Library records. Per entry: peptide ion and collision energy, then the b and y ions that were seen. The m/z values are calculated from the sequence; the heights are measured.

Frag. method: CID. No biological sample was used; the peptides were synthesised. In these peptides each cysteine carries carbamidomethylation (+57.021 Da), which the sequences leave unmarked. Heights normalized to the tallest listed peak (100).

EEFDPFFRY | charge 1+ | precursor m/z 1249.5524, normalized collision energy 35
729.372	100	y5
991.467	4	y7
1068.479	4	b8
1120.510	4	y8

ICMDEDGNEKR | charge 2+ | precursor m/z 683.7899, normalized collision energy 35
274.122	28	b2
302.164	1	y5++
303.214	16	y2
405.162	4	b3
424.199	5	y7++
432.257	5	y3
481.712	2	y8++
520.189	17	b4
546.299	4	y4
547.233	26	y9++
596.734	1	b10++
603.321	75	y5
627.248	100	y10++
649.232	10	b5
718.348	33	y6
764.259	20	b6
821.280	1	b7
847.390	45	y7
935.323	2	b8
962.417	44	y8
1064.366	9	b9
1093.458	82	y9
1192.461	4	b10
1253.489	4	y10

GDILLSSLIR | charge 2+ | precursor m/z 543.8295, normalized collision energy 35
173.056	1	b2
175.119	10	y1
286.140	27	b3
288.203	32	y2
399.224	33	b4
401.287	17	y3
457.805	11	y8++
488.319	38	y4
512.308	72	b5
515.319	9	y9++
575.351	100	y5
599.340	27	b6
686.372	10	b7
688.435	71	y6
799.456	22	b8
801.519	29	y7
912.540	24	b9
914.603	2	y8

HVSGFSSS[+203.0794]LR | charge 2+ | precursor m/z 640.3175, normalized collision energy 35
237.135	34	b2
324.167	2	b3
381.188	1	b4
528.257	3	b5
571.788	1	y9++
615.289	1	b6
665.346	1	y4
752.378	4	y5
899.447	2	y6
956.468	9	y7
1043.500	100	y8
1142.569	8	y9

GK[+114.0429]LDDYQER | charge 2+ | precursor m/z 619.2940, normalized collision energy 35
264.642	2	b4++
300.167	22	b2
304.162	9	y2
403.688	4	b6++
413.251	32	b3
432.220	11	y3
528.278	15	b4
590.783	24	y8++
595.283	30	y4
643.305	13	b5
710.310	27	y5
806.368	12	b6
825.337	67	y6
934.427	6	b7
938.421	100	y7
1063.469	6	b8

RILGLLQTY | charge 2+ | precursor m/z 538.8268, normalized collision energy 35
182.081	21	y1
270.192	5	b2
283.129	50	y2
333.737	3	b6++
383.277	13	b3
397.766	5	b7++
411.187	21	y3
440.298	7	b4
448.290	100	b8++
524.271	43	y4
553.382	56	b5
666.466	37	b6
694.377	8	y6
794.525	74	b7
807.461	7	y7
895.572	38	b8

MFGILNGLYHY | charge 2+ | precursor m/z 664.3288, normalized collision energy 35
279.116	25	b2
319.140	11	y2
336.138	39	b3
383.680	3	y6++
440.222	3	y7++
449.222	28	b4
482.203	11	y3
496.764	2	y8++
525.274	3	y9++
562.306	17	b5
573.792	100	b10++
595.287	3	y4
598.809	23	y10++
652.309	24	y5
676.349	4	b6
733.370	2	b7
766.352	45	y6
846.454	5	b8
879.436	90	y7
992.520	7	y8
1049.542	49	y9
1146.576	16	b10
1196.610	5	y10

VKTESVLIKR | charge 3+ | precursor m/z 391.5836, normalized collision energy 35
175.119	5	y1
208.653	1	y3++
228.171	11	b2
265.195	5	y4++
303.214	6	y2
314.729	2	y5++
322.684	1	b6++
329.218	2	b3
358.245	25	y6++
379.226	10	b7++
416.298	10	y3
422.766	6	y7++
435.768	1	b8++
458.261	2	b4
473.290	100	y8++
499.816	1	b9++
529.382	10	y4
537.338	24	y9++
545.293	2	b5
644.361	2	b6
715.482	5	y6

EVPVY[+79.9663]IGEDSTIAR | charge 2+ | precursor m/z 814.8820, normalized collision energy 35
547.320	2	y5
662.347	2	y6
668.269	2	b5
700.826	100	y12++
750.361	2	y13++
781.353	2	b6
791.389	3	y7
848.411	10	y8
961.495	7	y9
1204.525	3	y10
1400.646	2	y12